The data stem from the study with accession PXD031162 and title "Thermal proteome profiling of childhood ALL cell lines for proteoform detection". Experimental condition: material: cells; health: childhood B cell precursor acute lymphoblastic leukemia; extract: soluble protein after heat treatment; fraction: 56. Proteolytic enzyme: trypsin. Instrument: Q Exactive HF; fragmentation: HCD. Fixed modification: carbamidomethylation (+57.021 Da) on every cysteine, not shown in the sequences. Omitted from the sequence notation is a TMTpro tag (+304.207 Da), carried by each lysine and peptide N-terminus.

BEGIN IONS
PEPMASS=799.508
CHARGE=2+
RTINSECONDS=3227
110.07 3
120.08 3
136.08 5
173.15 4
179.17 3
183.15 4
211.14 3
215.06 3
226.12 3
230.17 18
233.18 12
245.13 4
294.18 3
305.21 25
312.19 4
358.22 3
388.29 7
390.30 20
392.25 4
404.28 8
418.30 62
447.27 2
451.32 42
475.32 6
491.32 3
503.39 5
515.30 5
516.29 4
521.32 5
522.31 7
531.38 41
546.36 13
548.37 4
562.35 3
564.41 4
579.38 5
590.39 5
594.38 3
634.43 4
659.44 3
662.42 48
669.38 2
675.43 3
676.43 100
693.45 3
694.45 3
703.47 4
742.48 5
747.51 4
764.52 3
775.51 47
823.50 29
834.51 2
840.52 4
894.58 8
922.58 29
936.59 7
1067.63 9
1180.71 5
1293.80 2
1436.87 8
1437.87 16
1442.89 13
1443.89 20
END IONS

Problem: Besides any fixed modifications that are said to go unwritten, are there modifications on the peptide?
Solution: Modifications to report: none.

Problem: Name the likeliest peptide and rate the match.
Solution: LIMLFPQK - very strong, 99%

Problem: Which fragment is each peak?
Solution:
676.43 → y3
418.30 → b1
662.42 → b3
775.51 → b4
451.32 → y1
531.38 → b2
922.58 → b5
823.50 → y4
305.21 → tag ion
390.30 → a1
1067.63 → y6
894.58 → a5
936.59 → y5
579.38 → y2
1180.71 → y7
503.39 → a2
634.43 → a3
747.51 → a4
245.13 → int(IM)
226.12 → int(PQ)
358.22 → int(IML)
562.35 → y2-NH3
120.08 → imm. F

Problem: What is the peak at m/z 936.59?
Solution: What appears at m/z 936.59 is y5, namely the last 5 residues (LFPQK), charge 1+.

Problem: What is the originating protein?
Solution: Sacsin (SACS, Q9NZJ4), residues 3961 to 3968.